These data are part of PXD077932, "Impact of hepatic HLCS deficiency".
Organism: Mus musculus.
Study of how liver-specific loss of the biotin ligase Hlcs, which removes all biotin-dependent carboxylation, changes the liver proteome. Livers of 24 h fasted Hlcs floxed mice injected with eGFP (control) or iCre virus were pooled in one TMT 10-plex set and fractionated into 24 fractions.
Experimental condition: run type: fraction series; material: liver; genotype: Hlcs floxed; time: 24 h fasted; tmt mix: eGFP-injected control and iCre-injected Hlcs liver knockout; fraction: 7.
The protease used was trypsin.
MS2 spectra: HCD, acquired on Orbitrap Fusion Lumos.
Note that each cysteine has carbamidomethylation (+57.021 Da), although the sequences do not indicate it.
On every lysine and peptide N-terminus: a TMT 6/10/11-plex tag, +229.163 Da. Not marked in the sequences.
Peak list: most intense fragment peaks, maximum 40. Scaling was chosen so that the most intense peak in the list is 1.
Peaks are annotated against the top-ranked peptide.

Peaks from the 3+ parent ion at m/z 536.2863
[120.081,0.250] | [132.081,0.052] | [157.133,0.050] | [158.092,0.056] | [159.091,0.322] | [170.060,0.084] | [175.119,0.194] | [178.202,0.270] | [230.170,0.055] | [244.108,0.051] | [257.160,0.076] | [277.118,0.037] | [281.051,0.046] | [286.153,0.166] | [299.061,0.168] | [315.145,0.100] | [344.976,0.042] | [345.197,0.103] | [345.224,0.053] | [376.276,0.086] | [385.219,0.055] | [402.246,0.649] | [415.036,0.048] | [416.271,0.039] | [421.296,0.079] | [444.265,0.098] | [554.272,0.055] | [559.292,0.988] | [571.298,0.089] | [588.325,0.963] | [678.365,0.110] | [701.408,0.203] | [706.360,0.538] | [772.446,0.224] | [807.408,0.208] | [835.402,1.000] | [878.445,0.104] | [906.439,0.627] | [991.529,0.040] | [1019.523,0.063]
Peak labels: 175.119 = y1 +R | 345.224 = y3 +AV | 402.246 = y4 +G | 588.325 = y5 +W | 701.408 = y6 +I | 772.446 = y7 +A | 345.197 = b1 +D | 444.265 = b2 +V | 559.292 = b3 +D | 706.360 = b4 +F | 835.402 = b5 +E | 906.439 = b6 +A | 1019.523 = b7 +I | 158.092 = y1-NH3 | 257.160 = y2-NH3 | 385.219 = y4-NH3 | 571.298 = y5-NH3 | 286.153 = y5-NH3^2+ | 416.271 = a2 | 678.365 = a4 | 807.408 = a5 | 878.445 = a6 | 991.529 = a7 | 244.108 = int. WG | 277.118 = int. FE | 315.145 = int. WGA | 120.081 = imm(F) | 159.091 = imm(W) | 230.170 = intact tag
ID: DVDFEAIWGAVR
Probability correct: 99%
Modified residues: only the fixed ones
Elemental formula: C71[13C]4H112N17[15N]O21
Calculated mass: 1605.8354 Da
Intensity explained: 88%
Precursor neutral mass: 1605.837 Da